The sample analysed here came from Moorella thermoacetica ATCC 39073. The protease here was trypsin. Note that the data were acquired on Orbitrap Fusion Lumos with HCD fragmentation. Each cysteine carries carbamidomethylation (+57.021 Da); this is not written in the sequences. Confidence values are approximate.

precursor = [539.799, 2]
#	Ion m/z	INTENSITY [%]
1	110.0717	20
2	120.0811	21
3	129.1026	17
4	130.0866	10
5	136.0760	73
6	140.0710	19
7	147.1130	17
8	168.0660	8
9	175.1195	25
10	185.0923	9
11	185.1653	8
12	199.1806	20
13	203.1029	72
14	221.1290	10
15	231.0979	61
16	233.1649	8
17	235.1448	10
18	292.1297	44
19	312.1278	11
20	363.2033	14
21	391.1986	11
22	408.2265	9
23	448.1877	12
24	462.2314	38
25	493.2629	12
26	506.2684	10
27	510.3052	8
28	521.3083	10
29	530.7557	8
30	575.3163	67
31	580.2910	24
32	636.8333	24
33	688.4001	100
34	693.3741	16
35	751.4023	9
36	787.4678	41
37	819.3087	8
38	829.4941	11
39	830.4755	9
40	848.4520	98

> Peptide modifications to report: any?
No, there is none to report.

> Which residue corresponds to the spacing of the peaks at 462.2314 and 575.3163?
Difference 113.0849, in line with leucine or isoleucine (L/I) (residue mass 113.0841).

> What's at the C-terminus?
Arginine, R.

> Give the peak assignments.
175.1195,y1 +R
462.2314,y4 +TAD
575.3163,y5 +I
688.4001,y6 +L
787.4678,y7 +V
292.1297,b3 +AGY
391.1986,b4 +V
363.2033,a4
136.0760,imm(Y)

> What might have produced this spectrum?
AGYVLITADR
Probability correct: 0.99
Also possible: none in contention
Another precursor seems to contribute: TEIISSHPTELGGFK (3+), giving y1 147.1130, b2 231.0979, y4 408.2265, y5 521.3083, y7 751.4023, y8 848.4520